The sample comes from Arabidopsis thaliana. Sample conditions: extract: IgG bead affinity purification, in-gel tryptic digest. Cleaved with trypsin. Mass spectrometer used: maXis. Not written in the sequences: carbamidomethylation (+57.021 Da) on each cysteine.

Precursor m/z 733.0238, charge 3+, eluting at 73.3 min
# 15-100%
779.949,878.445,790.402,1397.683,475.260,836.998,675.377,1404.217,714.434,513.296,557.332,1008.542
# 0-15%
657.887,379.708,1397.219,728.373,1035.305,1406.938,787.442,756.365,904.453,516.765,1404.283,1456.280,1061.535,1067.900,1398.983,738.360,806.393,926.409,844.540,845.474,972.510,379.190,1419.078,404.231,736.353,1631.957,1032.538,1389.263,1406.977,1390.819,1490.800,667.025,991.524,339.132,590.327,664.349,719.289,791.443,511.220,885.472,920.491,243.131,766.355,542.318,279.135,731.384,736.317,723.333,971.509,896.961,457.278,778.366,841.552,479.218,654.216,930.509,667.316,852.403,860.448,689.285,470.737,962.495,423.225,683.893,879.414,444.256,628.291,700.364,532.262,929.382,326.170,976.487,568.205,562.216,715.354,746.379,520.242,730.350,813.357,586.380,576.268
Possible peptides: {"QSAPCVLFFDELDSIATQR": "fairly confident"}
Chemical formula: C96H149N25O32S; Monoisotopic mass: 2196.0521 Da; Precursor mass error: -1.2 ppm; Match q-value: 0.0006; Precursor neutral mass: 2196.050 Da
Peak identities: 404.231 = y3 | 475.260 = y4 | 516.765 = y9^2 | 675.377 = y6 | 728.373 = a7 | 738.360 = b7-H2O | 756.365 = b7 | 790.402 = y7 | 885.472 = y8-H2O | 1032.538 = y9